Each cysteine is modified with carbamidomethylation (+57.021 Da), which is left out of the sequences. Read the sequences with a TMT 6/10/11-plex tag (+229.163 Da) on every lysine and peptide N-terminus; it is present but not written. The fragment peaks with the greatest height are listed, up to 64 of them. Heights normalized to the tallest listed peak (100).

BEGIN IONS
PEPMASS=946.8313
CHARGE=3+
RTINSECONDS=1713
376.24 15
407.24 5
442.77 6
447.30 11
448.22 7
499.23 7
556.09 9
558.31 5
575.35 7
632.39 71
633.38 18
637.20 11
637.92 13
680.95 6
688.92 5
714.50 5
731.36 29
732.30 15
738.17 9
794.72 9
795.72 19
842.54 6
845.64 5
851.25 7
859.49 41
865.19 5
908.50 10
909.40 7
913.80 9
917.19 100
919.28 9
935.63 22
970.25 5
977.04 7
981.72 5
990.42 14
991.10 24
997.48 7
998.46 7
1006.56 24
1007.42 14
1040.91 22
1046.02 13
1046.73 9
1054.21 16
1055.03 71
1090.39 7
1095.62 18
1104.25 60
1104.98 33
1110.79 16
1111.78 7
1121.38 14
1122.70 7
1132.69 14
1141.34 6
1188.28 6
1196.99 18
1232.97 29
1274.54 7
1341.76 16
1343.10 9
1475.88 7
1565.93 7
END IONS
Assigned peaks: y1 at 376.24, b5++ at 407.24, b6++ at 442.77, y2 at 447.30, b7++ at 499.23, b8++ at 556.09, y3-NH3 at 558.31, y3 at 575.35, y4 at 632.39, y4 isotope at 633.38, b9++ at 637.20, b10++ at 680.95, y5-NH3 at 714.50, y5 at 731.36, y5 isotope at 732.30, b11++ at 738.17, b12++ at 794.72, y6-NH3 at 842.54, y6 at 859.49, y13++ at 865.19, b14++ at 917.19, b15++ at 990.42, b7 at 997.48, y7 at 1006.56, y7 isotope at 1007.42, b17++ at 1104.25, b18++ at 1132.69, b19++ at 1196.99
Top candidate: SRPENAIIYSNNEDFQVGQAK, firm, 99%
Molecular formula: C118[13C]8H198N32[15N]2O40; Mass error: +0.2 ppm; Intensity explained: 53%; Cleavages seen: 15 of 20; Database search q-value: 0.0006; Order not fixed by the main ion series: S1-N5, E13-D14

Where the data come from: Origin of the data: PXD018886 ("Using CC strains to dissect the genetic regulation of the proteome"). Source organism: Mus musculus. Recorded for this sample: material: liver; strain: Collaborative Cross inbred strains (mixed); mixed: 10 Collaborative Cross mice of both sexes plus pooled reference channel. The protease here was trypsin. Which instrument and fragmentation? Orbitrap Fusion Lumos and CID. Fragment masses are of low resolution, good to about 0.5 m/z.